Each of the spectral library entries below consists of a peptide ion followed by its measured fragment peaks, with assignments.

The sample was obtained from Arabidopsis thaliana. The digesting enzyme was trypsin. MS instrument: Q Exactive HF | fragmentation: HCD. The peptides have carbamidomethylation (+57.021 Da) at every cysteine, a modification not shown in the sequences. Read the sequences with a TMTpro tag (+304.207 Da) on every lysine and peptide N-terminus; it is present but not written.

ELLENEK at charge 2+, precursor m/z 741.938
101.0716 5
102.0556 10 E immonium
103.0547 6
110.0720 10
120.0813 100
136.0760 40
175.1194 16
187.0719 6
199.0715 5
210.0257 19
212.0411 8
216.0982 9
226.0826 7
229.1299 5
230.1709 29
232.1776 6
244.0935 20
249.0911 5
251.1035 17
305.2145 24 tag ion
321.2095 10
326.1825 5
369.1888 22
374.1345 6
386.2151 51
388.2876 10
391.1611 11
406.2619 21 a1
434.2580 28 b1
451.3206 36 y1
477.2990 19
538.3532 23
547.3414 22 b2
580.3602 9 y2
606.2955 10
606.3458 24
660.4260 15 b3
667.3951 19
692.3896 7
694.4058 12 y3
717.3319 7
720.3851 64
734.3596 24
780.4805 11
789.4692 12 b4
823.4476 10 y4
839.4589 9
867.4540 14
903.5091 7 b5
906.4059 13
936.5226 10
938.4900 11
1007.4518 15
1008.4723 6
1032.5525 10 b6
1049.6190 8 y6
1092.5059 7
1285.5735 8
1310.7346 6
1322.7557 5
1323.7419 7
1325.7477 17
1326.7456 20
1327.7542 25
Estimated confidence: 0.99

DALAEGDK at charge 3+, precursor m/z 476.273
101.0715 6
102.0555 46 E immonium
110.0717 7
112.0874 4
116.0710 3
120.0812 9
136.0759 19
141.0661 4
145.0609 4 GD-CO internal
153.1023 3
155.0816 4
158.0925 7
169.0609 9 EG-H2O internal
169.1338 4
171.0765 3
173.0557 4 GD internal
173.0925 11 AE-CO internal
173.1496 3
175.1192 22
187.0716 9 EG internal
194.6481 9
199.0714 5
201.0871 12 AE internal
216.0981 3
219.3701 5
230.1707 21
232.1772 4
246.1564 5
275.1388 6
283.6768 4 y2++
284.0877 5
305.2143 31 tag ion
321.2096 6
322.2409 5
362.2357 3
376.2517 6
388.2879 22
406.2600 4
409.2307 5
418.2983 4
420.2414 45 b1
434.2571 6
450.3172 5
451.3201 100 y1
461.3042 4
463.2836 12 a2
490.2773 5
491.2788 93 b2
508.3405 3
562.3531 5
564.4037 5
566.3469 16 y2
576.3685 15 a3
579.3759 3
580.3761 3
603.3602 5
604.3629 86 b3
614.3876 4
623.3687 39 y3
647.4064 3 a4
648.3535 4
675.3998 33 b4
734.4017 6 y4-H2O
752.4128 6 y4
Estimated confidence: 0.99

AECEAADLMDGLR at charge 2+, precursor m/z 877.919
100.8976 6
104.1705 4
110.5652 4
113.9037 7
120.0810 7
122.9700 5
136.0759 35
137.1705 4
143.1176 5
158.0922 5 y1-NH3
171.1126 6
175.1191 27 y1
213.0865 5
219.5151 20
230.1704 25
232.1780 5
288.2019 5 y2
301.7735 10
301.7899 5
305.2144 20 tag ion
310.1853 5
344.3116 4
345.2248 100 y3
348.2561 8 a1
371.7036 5
376.2512 19 b1
404.2832 10
418.2975 6
451.3202 21
454.8711 5
460.2505 6 y4
505.2925 8 b2
517.3666 6
591.2933 6 y5
632.3934 11
704.3749 47 y6
706.9245 5
763.4670 15
790.4312 4
794.3723 7 b4
865.4089 5 b5
909.5936 4
961.4813 9 y9
975.5434 11
1051.4788 9 b7
1164.5725 5 b8
1380.6263 5
1410.6263 5 b10
1504.2152 6
1507.6923 5
1525.6975 6
1582.7312 5
1594.7375 8
1595.7369 10
1596.7480 14
1598.7144 29
1599.7286 31
1600.7626 26
1601.7335 6
1616.2072 5
Estimated confidence: 0.99

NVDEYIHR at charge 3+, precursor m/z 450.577
102.0555 18 E immonium
110.0717 32 H immonium
112.0874 3 R-NH3 immonium
112.8272 7
112.8322 2
116.0710 3
119.0495 4
120.0812 5
136.0758 56 Y immonium
141.1023 2
155.0928 4
156.0770 6
156.5927 6 y2++
157.1087 3 y1-H2O
158.0925 6 y1-NH3
166.0612 3
173.1498 3
175.1192 52 y1
193.0975 2
213.1348 3 y3++
215.1026 2 VD internal
217.0822 4 DE-CO internal
230.1704 35
232.1771 8
234.1241 2
237.1560 8
245.0774 6 DE internal
247.1080 3
248.1939 3
249.1601 4
251.1505 6 IH internal
252.1455 9
264.1434 2
265.1186 3
277.1406 4
278.1249 5
294.1669 4 y2-H2O
295.1512 17 y2-NH3
304.2117 2
305.2143 24 tag ion
312.1778 37 y2
323.2257 3
350.1822 3 y5-H2O++
388.2881 4
391.2625 12 a1
406.2982 4
408.2353 5 y3-NH3
414.2133 3 YIH internal
418.2540 6
419.2573 100 b1
425.2619 35 y3
434.2932 9
490.3313 11 a2
518.3264 25 b2
571.2980 3 y4-NH3
588.3256 29 y4
616.3270 2 b3-NH3
633.3526 32 b3
699.3576 9 y5-H2O
717.3682 19 y5
734.3998 6 a4
762.3950 16 b4
832.3942 13 y6
925.4579 2 b5
Estimated confidence: 0.99

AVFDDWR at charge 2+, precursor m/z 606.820
101.0716 6
102.0555 18
104.0534 5
110.0718 12
112.0874 5 R-NH3 immonium
116.0710 5
120.0812 24 F immonium
136.0759 26
158.0925 9 y1-NH3
159.0918 17 W immonium
173.1288 5
175.1192 37 y1
199.0718 4
199.1083 3
201.0872 3
201.1238 5
227.1029 3
230.1706 25
232.1776 5
241.0821 3
305.2144 30 tag ion
327.1460 5
342.1299 4
344.1722 7 y2-NH3
348.2570 4 a1
361.1985 100 y2
362.2360 8
376.2520 11 b1
388.2880 15
392.2461 8
404.2832 4
418.2985 8
419.2577 7
420.2362 3
434.2572 6
451.3201 62
461.3046 15
463.2838 12
475.3206 8 b2
476.2256 9 y3
491.2781 6
508.3424 4
548.3758 8
562.3546 4
564.3513 8
564.4050 10
576.3711 9
590.3477 17
619.3776 4
648.3510 4
659.4075 10
661.3879 9
677.4192 11
737.4167 4 b4
774.3951 6
776.4881 3
790.4269 6
852.4417 10 b5
859.4464 8
860.4628 3
877.4758 5
1055.5308 4
1056.5355 5
1057.5406 9
Estimated confidence: 0.90

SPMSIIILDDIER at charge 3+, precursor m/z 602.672
102.0555 18 E immonium
112.1125 10
115.0869 9
120.0811 15
136.0760 18
143.0815 8
145.0762 12
157.0972 7
159.0918 51
170.0601 11
171.0554 6
175.1192 30 y1
183.0557 6
183.1131 6
183.1494 5
185.0924 17
189.0480 13
199.0504 42
199.0715 6
199.1080 9
199.1806 13
201.1237 8
212.1035 6
219.4115 6
225.1963 14
227.1028 24
227.1753 7
230.1708 12
233.0382 30
243.1340 6
253.1910 9
305.2141 18 tag ion
310.6898 20
314.1345 13
320.0693 6
340.1870 15
344.1453 9 LDD internal
345.1855 6
388.2886 8
392.2461 38 b1
404.2827 7
411.2249 7
417.2451 23 y3
418.2993 6
451.3199 100
489.3349 6
532.2723 21 y4
620.3339 11 b3
636.3969 5
637.3992 93
647.2986 20 y5
679.3752 6 a4
689.3610 33 b4-H2O
696.3529 11
707.3716 43 b4
730.2899 5
736.4689 9
760.3835 32 y6
792.4588 8 a5
802.4447 8 b5-H2O
820.4542 24 b5
873.4674 28 y7
933.5400 6 b6
986.5500 11 y8
Estimated confidence: 0.99